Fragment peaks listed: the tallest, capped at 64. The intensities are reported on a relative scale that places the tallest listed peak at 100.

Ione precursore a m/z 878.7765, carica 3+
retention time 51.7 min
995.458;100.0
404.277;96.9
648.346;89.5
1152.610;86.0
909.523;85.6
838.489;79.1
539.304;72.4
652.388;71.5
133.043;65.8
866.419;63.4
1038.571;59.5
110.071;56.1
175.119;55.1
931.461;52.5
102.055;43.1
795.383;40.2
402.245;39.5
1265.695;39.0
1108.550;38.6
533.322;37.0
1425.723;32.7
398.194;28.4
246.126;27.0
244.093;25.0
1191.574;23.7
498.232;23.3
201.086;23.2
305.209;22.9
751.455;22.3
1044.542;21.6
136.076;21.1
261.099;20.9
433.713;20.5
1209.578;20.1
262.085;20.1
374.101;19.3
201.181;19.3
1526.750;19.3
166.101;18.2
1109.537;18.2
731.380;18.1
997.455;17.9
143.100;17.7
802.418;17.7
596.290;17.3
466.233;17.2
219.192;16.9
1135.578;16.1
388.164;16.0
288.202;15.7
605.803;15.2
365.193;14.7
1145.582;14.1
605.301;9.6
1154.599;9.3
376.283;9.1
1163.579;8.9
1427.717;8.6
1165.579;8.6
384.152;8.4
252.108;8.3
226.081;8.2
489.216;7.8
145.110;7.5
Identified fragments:
  175.119 y1 +R
  288.202 y2 +L
  402.245 y3 +N
  539.304 y4 +H
  652.388 y5 +L
  751.455 y6 +V
  838.489 y7 +S
  909.523 y8 +A
  1038.571 y9 +E
  1152.610 y10 +N
  1265.695 y11 +L
  1425.723 y12 +C(cam)
  404.277 b1 +(itraq8)-V
  533.322 b2 +E
  648.346 b3 +D
  795.383 b4 +M(ox)
  866.419 b5 +A
  995.458 b6 +E
  1108.550 b7 +L
  1135.578 y10-NH3
  802.418 b5-CH4SO
  931.461 b6-CH4SO
  1044.542 b7-CH4SO
  1191.574 b8-H2O
  376.283 a1
  201.086 internal AE
  226.081 internal NE-H2O
  244.093 internal NE
  252.108 internal HN
  262.085 internal TC(cam)
  365.193 internal LHN
  388.164 internal C(cam)LN
  102.055 imm(E)
  110.071 imm(H)
  133.043 imm(C(cam))
  305.209 cleaved tag
Peptide: (itraq8)-VEDM(ox)AELTC(cam)LNEASVLHNLR
Estimated probability: 0.99
Modified residues: an iTRAQ 8-plex tag on the N-terminus, oxidation on M4 and carbamidomethylation on C9 | Theoretical neutral mass: 2633.3096 Da | Error: -0.7 ppm | Backbone bonds with an ion: 19 of 19 | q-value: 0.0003 | Stretches of unproven order: none

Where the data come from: Peptides were produced with trypsin as the protease. The mass spectrometer used for acquisition was Q Exactive.